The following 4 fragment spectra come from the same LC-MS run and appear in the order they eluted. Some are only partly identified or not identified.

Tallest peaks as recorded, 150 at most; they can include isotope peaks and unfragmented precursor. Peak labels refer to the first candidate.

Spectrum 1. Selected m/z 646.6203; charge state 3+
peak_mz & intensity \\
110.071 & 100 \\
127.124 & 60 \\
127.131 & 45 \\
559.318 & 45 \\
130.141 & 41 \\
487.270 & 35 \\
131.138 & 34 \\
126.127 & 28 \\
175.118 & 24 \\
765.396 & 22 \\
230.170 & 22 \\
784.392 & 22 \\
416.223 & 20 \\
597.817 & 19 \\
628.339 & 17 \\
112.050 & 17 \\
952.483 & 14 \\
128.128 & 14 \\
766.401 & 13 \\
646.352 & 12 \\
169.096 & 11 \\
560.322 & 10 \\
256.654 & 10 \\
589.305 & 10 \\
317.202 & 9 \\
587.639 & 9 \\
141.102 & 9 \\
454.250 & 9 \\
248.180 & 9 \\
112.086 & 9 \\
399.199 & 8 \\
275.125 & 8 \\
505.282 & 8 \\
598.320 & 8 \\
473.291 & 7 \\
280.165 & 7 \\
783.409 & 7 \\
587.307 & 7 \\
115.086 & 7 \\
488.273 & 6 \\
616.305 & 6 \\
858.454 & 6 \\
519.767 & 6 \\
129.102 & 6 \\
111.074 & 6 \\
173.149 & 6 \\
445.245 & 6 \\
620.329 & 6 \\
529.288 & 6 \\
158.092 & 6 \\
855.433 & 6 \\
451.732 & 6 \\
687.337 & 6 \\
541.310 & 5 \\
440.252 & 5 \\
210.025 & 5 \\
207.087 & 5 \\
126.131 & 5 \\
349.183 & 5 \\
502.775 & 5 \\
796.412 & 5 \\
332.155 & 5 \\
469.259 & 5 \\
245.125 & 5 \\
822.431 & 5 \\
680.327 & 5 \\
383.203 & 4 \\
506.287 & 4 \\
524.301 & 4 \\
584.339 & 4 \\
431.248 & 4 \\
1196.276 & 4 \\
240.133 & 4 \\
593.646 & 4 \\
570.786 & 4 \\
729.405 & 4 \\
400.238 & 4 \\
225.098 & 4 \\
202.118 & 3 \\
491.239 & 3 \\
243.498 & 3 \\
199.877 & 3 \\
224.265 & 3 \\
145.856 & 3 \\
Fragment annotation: 175.118 [y1] | 349.183 [y3] | 559.318 [y5] | 280.165 [y5^2] | 317.202 [b1] | 158.092 [y1-17] | 245.125 [y2-17] | 332.155 [y3-17] | 541.310 [y5-18] | 628.339 [y6-98] | 765.396 [y7-98] | 383.203 [y7-98^2] | 451.732 [y8-98^2] | 400.238 [b2-18] | 487.270 [b3-98] | 141.102 [internal PA-28] | 169.096 [internal PA] | 275.125 [internal HH] | 110.071 [immonium H] | 112.086 [immonium R-17] | 230.170 [intact tag] | 126.127 [reporter ion] | 126.131 [reporter ion] | 127.124 [reporter ion] | 127.131 [reporter ion] | 128.128 [reporter ion] | 130.141 [reporter ion] | 131.138 [reporter ion] | 111.074 [immonium H+i] | 488.273 [b3-98+i] | 560.322 [y5+i] | 766.401 [y7-98+i]
Interpretation: (tmt)-STS(ph)PAGQHHS(ph)PISSR (0.60) or (tmt)-ST(ph)SPAGQHHS(ph)PISSR (0.35)
Protein's organism: Homo sapiens

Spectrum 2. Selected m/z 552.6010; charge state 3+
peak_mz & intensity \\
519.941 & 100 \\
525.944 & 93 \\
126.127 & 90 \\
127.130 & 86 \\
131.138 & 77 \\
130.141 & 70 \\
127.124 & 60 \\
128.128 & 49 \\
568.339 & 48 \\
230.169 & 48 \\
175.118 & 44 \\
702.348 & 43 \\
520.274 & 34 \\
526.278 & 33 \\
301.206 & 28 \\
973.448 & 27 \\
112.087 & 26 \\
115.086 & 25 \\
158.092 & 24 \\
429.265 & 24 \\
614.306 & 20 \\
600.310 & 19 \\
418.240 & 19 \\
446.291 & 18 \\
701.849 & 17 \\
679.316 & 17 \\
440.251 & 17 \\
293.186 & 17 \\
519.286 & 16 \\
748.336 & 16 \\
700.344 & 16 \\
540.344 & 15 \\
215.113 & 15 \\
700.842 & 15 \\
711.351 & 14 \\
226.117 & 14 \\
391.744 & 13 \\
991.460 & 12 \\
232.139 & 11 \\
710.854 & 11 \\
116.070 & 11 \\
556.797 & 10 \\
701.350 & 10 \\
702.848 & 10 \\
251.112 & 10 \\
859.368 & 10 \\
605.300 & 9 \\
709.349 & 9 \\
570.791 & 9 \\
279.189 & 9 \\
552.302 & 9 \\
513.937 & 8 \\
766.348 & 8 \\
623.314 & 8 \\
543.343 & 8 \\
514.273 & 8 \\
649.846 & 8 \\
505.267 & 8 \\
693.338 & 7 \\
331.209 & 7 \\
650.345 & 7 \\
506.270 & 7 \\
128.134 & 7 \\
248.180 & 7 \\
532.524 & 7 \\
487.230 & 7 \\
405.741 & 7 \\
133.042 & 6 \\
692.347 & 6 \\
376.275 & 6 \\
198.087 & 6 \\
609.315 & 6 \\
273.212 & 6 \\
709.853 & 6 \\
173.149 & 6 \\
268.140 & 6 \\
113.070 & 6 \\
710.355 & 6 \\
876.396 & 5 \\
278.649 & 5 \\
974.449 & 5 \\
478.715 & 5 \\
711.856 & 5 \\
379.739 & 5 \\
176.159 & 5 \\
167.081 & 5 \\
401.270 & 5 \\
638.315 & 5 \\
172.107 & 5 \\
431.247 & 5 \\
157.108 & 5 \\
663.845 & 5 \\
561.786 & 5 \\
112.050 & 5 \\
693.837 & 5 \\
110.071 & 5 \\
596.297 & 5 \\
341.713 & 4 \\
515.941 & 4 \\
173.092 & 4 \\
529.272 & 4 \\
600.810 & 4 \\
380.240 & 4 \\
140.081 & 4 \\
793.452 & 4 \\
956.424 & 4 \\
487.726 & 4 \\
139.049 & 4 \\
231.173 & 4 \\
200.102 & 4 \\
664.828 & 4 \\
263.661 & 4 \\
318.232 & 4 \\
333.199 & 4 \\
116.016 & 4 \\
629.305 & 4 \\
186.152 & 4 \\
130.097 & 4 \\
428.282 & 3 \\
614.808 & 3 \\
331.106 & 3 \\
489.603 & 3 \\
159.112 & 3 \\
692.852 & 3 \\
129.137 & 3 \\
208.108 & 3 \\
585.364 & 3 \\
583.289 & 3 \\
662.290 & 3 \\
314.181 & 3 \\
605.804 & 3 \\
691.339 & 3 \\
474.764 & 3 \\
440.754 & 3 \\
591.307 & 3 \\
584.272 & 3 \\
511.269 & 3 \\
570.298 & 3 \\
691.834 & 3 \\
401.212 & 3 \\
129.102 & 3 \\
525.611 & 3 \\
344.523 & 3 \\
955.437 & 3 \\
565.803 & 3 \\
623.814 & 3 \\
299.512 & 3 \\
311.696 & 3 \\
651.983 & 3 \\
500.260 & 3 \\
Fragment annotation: 175.118 [y1] | 232.139 [y2] | 331.209 [y3] | 418.240 [y4] | 519.286 [y5] | 679.316 [y6] | 301.206 [b1] | 429.265 [b2] | 585.364 [b3] | 293.186 [b3^2] | 341.713 [b4^2] | 405.741 [b5^2] | 157.108 [y1-18] | 158.092 [y1-17] | 215.113 [y2-17] | 314.181 [y3-17] | 401.212 [y4-17] | 662.290 [y6-17] | 748.336 [y7-98] | 876.396 [y8-98] | 973.448 [y9-98] | 487.230 [y9-98^2] | 629.305 [y11-98^2] | 568.339 [b3-17] | 333.199 [b4-17^2] | 793.452 [b5-17] | 440.251 [b6-98^2] | 570.791 [b8-98^2] | 614.306 [b9-98^2] | 663.845 [b10-98^2] | 692.347 [b11-98^2] | 273.212 [a1] | 401.270 [a2] | 519.941 [p-98^3] | 226.117 [internal PQ] | 112.087 [immonium R-17] | 133.042 [immonium C(cam)] | 230.169 [intact tag] | 126.127 [reporter ion] | 127.124 [reporter ion] | 127.130 [reporter ion] | 128.128 [reporter ion] | 128.134 [reporter ion] | 129.137 [reporter ion] | 130.141 [reporter ion] | 131.138 [reporter ion] | 231.173 [intact tag+i] | 440.754 [b6-98^2+i] | 520.274 [p-98^3+i] | 614.808 [b9-98^2+i] | 692.852 [b11-98^2+i] | 974.449 [y9-98+i]
Interpretation: (tmt)-AQRPQS(ph)C(cam)TSVGR (0.99)
Formula: C60[13C]4H112N22[15N]O24PS
Protein's organism: Homo sapiens

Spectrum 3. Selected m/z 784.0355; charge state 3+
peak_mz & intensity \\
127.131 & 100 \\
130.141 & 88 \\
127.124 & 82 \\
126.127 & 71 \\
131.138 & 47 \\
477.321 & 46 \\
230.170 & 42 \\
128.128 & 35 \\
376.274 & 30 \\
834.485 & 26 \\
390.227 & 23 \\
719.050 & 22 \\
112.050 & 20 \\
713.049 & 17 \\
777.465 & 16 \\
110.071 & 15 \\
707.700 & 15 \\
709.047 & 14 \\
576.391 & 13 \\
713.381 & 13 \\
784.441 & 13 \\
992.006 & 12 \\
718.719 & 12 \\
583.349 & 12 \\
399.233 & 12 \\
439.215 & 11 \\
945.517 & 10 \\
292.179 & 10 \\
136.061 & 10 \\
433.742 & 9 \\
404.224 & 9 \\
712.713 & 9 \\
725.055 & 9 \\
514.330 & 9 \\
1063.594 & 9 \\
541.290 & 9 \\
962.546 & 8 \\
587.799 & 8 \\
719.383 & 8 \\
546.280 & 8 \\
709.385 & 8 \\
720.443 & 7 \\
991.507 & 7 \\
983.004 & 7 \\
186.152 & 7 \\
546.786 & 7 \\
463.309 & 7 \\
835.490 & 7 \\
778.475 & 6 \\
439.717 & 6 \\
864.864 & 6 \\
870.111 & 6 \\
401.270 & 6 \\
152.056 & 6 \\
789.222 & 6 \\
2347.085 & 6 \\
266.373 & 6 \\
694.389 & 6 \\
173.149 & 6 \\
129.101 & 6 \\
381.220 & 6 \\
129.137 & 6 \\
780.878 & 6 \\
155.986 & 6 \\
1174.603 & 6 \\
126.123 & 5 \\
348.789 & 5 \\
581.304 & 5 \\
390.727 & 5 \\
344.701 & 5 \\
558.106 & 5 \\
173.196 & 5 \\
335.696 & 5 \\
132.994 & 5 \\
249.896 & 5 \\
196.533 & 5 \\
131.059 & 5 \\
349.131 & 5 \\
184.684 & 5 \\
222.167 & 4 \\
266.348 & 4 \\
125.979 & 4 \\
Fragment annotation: 376.274 [y1] | 477.321 [y2] | 576.391 [y3] | 720.443 [y5] | 777.465 [y6] | 834.485 [y7] | 962.546 [y8] | 1063.594 [y9] | 514.330 [b3] | 945.517 [y8-17] | 583.349 [b4-98] | 292.179 [b4-98^2] | 335.696 [b5-98^2] | 404.224 [b6-98^2] | 110.071 [immonium H] | 230.170 [intact tag] | 126.123 [reporter ion] | 126.127 [reporter ion] | 127.124 [reporter ion] | 127.131 [reporter ion] | 128.128 [reporter ion] | 129.137 [reporter ion] | 130.141 [reporter ion] | 131.138 [reporter ion] | 778.475 [y6+i] | 835.490 [y7+i]
Interpretation: (tmt)-GRAS(ph)SHS(ph)SQTQGGGSVTK(tmt) (0.65) or (tmt)-GRAS(ph)SHSS(ph)QTQGGGSVTK(tmt) (0.25)
Protein's organism: Homo sapiens

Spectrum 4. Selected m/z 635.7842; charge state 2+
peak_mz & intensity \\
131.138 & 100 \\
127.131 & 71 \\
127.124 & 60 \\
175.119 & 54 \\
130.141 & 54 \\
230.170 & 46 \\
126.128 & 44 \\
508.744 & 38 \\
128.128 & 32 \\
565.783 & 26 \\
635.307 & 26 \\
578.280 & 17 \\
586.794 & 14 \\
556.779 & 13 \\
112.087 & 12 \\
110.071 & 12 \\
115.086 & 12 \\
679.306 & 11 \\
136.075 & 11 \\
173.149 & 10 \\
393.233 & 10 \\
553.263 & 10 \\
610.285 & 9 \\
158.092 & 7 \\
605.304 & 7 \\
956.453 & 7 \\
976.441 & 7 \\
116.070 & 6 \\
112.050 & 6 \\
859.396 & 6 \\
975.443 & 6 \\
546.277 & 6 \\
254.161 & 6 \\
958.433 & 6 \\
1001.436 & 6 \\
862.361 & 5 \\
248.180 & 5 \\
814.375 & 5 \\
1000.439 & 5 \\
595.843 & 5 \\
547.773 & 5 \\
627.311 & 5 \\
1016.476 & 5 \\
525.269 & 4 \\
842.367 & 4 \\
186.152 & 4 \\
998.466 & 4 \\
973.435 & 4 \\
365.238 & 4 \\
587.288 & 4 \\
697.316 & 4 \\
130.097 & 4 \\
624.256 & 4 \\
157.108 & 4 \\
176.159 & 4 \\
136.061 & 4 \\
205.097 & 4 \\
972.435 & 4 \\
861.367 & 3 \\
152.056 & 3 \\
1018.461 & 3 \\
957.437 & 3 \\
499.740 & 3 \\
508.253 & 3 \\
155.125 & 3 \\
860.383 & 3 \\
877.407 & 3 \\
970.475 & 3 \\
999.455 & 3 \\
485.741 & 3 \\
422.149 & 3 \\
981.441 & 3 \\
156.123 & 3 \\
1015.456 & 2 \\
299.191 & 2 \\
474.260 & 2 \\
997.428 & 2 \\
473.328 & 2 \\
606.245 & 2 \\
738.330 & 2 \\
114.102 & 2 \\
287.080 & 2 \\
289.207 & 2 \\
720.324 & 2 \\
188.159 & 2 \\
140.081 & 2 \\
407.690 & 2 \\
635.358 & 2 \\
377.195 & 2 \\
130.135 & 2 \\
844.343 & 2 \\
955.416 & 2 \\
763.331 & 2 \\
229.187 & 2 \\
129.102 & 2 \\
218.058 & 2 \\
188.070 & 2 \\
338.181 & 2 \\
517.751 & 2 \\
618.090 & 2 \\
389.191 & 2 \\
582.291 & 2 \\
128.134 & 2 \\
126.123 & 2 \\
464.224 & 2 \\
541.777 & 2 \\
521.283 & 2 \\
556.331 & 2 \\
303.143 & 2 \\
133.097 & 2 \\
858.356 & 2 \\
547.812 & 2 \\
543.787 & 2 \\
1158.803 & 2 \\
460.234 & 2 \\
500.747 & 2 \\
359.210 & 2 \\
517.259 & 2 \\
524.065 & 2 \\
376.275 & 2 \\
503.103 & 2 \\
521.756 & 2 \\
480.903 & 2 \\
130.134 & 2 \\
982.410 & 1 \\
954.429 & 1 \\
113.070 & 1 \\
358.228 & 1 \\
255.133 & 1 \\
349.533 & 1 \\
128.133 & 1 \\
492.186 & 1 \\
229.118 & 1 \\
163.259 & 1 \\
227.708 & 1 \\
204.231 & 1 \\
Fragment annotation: 175.119 [y1] | 393.233 [b1] | 553.263 [b2] | 610.285 [b3] | 157.108 [y1-18] | 158.092 [y1-17] | 679.306 [b4-98] | 842.367 [b5-98] | 998.466 [b6-98] | 499.740 [b6-98^2] | 365.238 [a1] | 525.269 [a2] | 582.291 [a3] | 586.794 [p-98^2] | 112.087 [immonium R-17] | 136.075 [immonium Y] | 230.170 [intact tag] | 126.123 [reporter ion] | 126.128 [reporter ion] | 127.124 [reporter ion] | 127.131 [reporter ion] | 128.128 [reporter ion] | 128.133 [reporter ion] | 128.134 [reporter ion] | 130.134 [reporter ion] | 130.135 [reporter ion] | 130.141 [reporter ion] | 131.138 [reporter ion]
Interpretation: (tmt)-YC(cam)GS(ph)YRR (0.95)
Formula: C48[13C]4H81N15[15N]O17PS
Protein's organism: Homo sapiens

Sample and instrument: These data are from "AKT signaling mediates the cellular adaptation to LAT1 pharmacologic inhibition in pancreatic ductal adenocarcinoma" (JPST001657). The sample originates from Homo sapiens. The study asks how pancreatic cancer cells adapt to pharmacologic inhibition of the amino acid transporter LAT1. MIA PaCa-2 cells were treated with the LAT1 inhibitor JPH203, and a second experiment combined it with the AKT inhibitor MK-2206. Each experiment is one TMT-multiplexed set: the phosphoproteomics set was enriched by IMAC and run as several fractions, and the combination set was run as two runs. The enzyme used for digestion was trypsin. MS instrument: Q Exactive.